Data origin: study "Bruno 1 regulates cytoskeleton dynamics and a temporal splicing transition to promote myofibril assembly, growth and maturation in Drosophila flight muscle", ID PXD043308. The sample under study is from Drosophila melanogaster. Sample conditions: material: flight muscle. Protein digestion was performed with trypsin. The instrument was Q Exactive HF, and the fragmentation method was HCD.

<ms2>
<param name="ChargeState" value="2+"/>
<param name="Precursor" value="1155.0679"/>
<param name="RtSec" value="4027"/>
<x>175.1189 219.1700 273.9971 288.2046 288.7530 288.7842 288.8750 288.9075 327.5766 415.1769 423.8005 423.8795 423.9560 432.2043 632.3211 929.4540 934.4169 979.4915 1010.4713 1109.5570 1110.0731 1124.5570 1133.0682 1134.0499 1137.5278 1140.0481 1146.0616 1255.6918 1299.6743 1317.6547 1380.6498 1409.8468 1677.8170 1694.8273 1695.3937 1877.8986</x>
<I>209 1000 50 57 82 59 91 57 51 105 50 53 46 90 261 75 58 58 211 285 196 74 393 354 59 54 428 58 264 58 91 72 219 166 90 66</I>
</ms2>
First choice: LAC(cam)SSLGGLEASVLPAEVTPC(cam)R with a sodium ion in place of a proton (+21.982 Da) (unlocalised) (confidence 40%)
Peaks accounted for: 175.1189 y1 | 415.1769 y3-NH3 | 432.2043 y3 | 632.3211 y5 | 929.4540 y8 | 1010.4713 b10 | 1146.0616 prec-H2O^2+ | 1299.6743 y12 | 1677.8170 b17